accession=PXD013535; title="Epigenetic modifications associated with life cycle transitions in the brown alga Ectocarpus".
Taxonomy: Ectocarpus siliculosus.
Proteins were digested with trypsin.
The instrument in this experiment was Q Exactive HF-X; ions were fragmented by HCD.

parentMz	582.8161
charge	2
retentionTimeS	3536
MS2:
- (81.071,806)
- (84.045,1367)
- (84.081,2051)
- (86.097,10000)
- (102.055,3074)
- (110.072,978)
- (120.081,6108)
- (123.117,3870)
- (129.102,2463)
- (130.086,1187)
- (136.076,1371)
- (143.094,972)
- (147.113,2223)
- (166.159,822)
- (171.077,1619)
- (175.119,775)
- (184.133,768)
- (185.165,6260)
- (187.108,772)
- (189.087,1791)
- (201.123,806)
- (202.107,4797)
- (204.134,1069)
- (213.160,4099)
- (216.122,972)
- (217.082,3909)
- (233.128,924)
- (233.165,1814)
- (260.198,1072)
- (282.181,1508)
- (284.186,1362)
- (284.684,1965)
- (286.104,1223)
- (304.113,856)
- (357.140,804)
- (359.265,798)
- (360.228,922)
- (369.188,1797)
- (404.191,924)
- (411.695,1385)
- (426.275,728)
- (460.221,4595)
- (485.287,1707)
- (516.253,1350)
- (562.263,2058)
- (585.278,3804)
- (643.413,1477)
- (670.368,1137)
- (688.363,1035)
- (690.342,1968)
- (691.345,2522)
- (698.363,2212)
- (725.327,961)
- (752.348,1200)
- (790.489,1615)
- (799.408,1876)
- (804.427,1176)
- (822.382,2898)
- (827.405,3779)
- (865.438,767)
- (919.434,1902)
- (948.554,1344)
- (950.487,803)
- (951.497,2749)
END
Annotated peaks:
147.113	y1
260.198	y2
359.265	y3
643.413	y6
790.489	y7
948.554	y9
217.082	b2
304.113	b3
129.102	y1-H2O
130.086	y1-NH3
286.104	b3-H2O
357.140	b4-H2O
189.087	a2
404.191	int AFAN
84.081	imm. K-NH3
86.097	imm. L/I
120.081	imm. F
Rank 1: TDSAFANVVLK - almost certain
Mods: none; Calculated mass: 1163.6186 Da; Mass error: -0.9 ppm; Matched intensity: 31%; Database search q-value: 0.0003; Protein match: Cytoplasmic ribosomal protein L18 (Esi_0017_0105, D7FML2); Position in protein: 41-51; Species: Ectocarpus siliculosus; Neutral mass: 1163.618 Da; Order not shown by the fragments: T1-D2, A6-V8